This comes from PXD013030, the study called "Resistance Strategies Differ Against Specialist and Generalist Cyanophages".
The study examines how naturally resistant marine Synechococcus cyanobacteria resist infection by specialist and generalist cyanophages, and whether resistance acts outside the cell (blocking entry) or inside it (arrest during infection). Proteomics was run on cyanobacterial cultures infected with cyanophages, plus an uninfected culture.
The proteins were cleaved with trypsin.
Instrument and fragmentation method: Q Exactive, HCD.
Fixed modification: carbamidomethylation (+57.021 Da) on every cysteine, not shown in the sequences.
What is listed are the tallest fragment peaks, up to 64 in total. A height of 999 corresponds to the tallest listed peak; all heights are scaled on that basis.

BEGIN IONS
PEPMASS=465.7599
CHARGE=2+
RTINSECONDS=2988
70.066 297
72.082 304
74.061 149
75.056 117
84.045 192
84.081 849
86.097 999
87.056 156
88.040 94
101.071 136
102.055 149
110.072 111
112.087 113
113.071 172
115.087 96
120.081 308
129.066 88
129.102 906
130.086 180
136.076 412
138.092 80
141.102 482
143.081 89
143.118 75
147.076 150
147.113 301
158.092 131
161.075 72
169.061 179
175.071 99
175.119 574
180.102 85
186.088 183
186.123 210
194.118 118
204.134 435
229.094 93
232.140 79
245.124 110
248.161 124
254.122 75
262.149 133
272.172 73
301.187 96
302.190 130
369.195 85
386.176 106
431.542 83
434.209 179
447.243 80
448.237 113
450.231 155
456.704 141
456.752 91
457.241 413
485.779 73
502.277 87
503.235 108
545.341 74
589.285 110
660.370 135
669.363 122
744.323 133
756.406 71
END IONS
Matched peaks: imm. V (72.08), imm. L/I (86.10), a1 (87.06), imm. D (88.04), imm. R-NH3 (112.09), y1-NH3 (158.09), y1 (175.12), y2-NH3 (245.12), b2-NH3 (254.12), y2 (262.15), b3 (386.18), prec-H2O^2 (456.75), prec-NH3^2 (457.24), y5 (545.34), y6 (660.37), b6 (669.36), b7 (756.41)
Hits:
  NRDVALSR: fairly high
Formula: C37H67N15O13 | Theoretical neutral mass: 929.5043 Da | Precursor error: +1.0 ppm | Backbone bonds with an ion: 4 of 7